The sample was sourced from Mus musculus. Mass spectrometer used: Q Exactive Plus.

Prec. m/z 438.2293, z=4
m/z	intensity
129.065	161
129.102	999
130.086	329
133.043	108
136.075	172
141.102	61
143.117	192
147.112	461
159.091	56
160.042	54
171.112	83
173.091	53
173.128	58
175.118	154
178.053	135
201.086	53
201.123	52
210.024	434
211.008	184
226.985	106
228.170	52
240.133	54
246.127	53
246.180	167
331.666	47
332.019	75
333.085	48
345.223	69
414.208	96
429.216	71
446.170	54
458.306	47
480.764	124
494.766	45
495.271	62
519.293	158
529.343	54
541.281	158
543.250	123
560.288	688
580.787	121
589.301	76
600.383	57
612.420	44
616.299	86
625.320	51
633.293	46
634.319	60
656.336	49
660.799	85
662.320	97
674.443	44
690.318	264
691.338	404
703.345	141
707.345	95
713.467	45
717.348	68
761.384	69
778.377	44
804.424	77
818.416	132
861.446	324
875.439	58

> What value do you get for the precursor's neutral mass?
A neutral mass of 1748.888 Da follows from (m/z − 1.00728) × 4.

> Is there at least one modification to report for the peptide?
Yes, this peptide carries carbamidomethylation on C13.

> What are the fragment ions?
147.11 -> y1 +K | 246.18 -> y2 +V | 519.29 -> y4 +C(+57.02)L | 634.32 -> y5 +D | 691.34 -> y6 +G | 804.42 -> y7 +L | 861.45 -> y8 +G | 495.27 -> y9^2 +K | 541.28 -> y14^3 | 560.29 -> y15^3 +G | 129.07 -> b2 +AG | 616.30 -> b12^2 | 129.10 -> y1-H2O | 130.09 -> y1-NH3 | 228.17 -> y2-H2O | 875.44 -> precursor^2 | 333.09 -> int. GDC(+57.02) | 414.21 -> int. GAER | 446.17 -> int. LGDC(+57.02) | 133.04 -> Imm-C(cam)

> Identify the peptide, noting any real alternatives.
AGAEREFKGLGDC(+57.02)LVK (confidence 0.99)